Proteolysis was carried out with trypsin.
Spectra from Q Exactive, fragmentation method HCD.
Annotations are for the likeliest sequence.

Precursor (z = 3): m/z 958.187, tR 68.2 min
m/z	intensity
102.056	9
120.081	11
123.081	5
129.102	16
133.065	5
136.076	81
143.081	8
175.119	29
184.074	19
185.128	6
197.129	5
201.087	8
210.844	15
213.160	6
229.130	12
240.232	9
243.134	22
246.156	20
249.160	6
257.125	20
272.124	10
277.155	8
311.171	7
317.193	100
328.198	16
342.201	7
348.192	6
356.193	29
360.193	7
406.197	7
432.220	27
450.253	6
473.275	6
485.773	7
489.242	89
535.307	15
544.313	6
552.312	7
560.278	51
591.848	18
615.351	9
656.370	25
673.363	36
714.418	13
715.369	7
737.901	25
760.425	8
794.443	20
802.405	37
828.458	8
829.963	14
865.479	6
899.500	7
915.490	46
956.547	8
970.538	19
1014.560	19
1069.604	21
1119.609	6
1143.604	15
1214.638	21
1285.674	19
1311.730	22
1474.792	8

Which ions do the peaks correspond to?
  102.056 Imm-E
  129.102 a2
  136.076 Imm-Y
  143.081 int. AA
  175.119 y1
  185.128 int. LA
  197.129 int. PV
  201.087 int. AE
  213.160 int. VL
  229.130 y2-NH3
  243.134 int. LE
  246.156 y2
  249.160 int. YL-CO
  257.125 int. GAGA
  272.124 int. AAE
  277.155 int. YL
  317.193 y3
  328.198 a5
  342.201 int. VLE
  348.192 int. YLA
  356.193 b5
  360.193 int. PVY
  406.197 int. LEY
  432.220 y4
  473.275 int. PVYL
  489.242 y5
  544.313 int. PVYLA
  552.312 b7
  560.278 y6
  615.351 int. PVYLAA
  673.363 y7
  802.405 y8
  828.458 b9
  899.500 b10
  915.490 y9
  970.538 b11
  1014.560 y10
  1069.604 b12
  1143.604 y11
  1214.638 y12
  1285.674 y13
  1311.730 b14
  1474.792 b15

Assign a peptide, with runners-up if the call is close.
VGAGAPVYLAAVLEYLAAEVLELAGN[Deamidated]AAR, probability 0.99